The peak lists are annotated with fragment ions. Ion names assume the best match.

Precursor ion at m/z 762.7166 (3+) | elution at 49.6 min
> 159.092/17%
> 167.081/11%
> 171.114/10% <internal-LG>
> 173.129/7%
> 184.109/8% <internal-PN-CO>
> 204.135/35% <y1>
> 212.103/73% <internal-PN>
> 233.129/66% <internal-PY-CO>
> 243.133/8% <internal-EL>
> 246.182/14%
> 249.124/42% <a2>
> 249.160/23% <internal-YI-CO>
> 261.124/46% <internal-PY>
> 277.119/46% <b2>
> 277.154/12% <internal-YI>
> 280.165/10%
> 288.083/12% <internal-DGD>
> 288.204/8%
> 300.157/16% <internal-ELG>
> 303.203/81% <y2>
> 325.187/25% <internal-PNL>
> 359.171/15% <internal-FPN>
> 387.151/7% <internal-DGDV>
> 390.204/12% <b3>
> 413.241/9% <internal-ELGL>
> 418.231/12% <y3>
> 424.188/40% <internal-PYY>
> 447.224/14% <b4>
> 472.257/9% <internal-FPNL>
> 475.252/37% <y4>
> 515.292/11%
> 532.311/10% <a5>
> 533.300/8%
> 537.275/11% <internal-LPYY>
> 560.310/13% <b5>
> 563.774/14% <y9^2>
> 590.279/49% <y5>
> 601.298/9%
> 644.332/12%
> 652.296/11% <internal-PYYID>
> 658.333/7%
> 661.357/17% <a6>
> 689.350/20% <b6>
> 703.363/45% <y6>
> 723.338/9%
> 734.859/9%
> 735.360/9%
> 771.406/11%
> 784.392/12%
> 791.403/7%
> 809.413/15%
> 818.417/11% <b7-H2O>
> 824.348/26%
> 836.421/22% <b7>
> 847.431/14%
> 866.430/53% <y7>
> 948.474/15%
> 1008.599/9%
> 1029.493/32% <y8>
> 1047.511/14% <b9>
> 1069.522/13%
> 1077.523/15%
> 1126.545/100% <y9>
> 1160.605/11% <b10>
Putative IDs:
  FELGLEFPNLPYYIDGDVK[Carbamidomethyl], probability 65%
  FELGLEFPNLPYYIDGD[Carbamidomethyl]VK, probability 5%
The peaks do not settle the modification site.
Measured neutral mass: 2285.128 Da

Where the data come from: organism=Homo sapiens. Experimental condition: material: cell lysate GST pull-down; extract: GST affinity purification, tryptic peptides. The digestion used trypsin. MS2 spectra: HCD, acquired on Q Exactive.